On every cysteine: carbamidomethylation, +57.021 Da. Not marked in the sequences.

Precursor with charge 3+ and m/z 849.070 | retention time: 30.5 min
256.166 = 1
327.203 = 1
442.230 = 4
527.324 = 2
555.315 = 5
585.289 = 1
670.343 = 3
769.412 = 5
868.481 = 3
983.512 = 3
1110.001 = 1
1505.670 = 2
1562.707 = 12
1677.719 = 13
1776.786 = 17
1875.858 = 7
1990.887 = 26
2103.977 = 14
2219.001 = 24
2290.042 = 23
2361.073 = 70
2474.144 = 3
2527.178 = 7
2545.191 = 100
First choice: AIAADIDVVDGPNDEGEMFERPGK
Conf.: 0.90
Chemical formula: C108H169N29O40S
Monoisotopic mass: 2544.1802 Da
Order taken from the database: P12-K24
Matched peaks: precursor at 2545.191 | y22 at 2361.073 | y18 at 1990.887 | y20 at 2219.001 | y21 at 2290.042 | y16 at 1776.786 | y19 at 2103.977 | y15 at 1677.719 | y14 at 1562.707 | y17 at 1875.858 | b6 at 555.315 | b8 at 769.412 | b5 at 442.230 | y23 at 2474.144 | b7 at 670.343 | b9 at 868.481 | b10 at 983.512 | y13 at 1505.670 | a6 at 527.324 | y20^2 at 1110.001 | b4 at 327.203 | b3 at 256.166

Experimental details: The sample is from Phytophthora nicotianae. The sample: material: zoospore flagella membrane fraction; time: zoospore stage; medium: V8 liquid medium, then 2% water agar for 7 days, zoospores released in water; extract: membrane-enriched (Mem-PER), SDS-PAGE gel band in-gel tryptic digest. The protein sample was treated with trypsin for digestion. The instrument in this experiment was timsTOF Pro.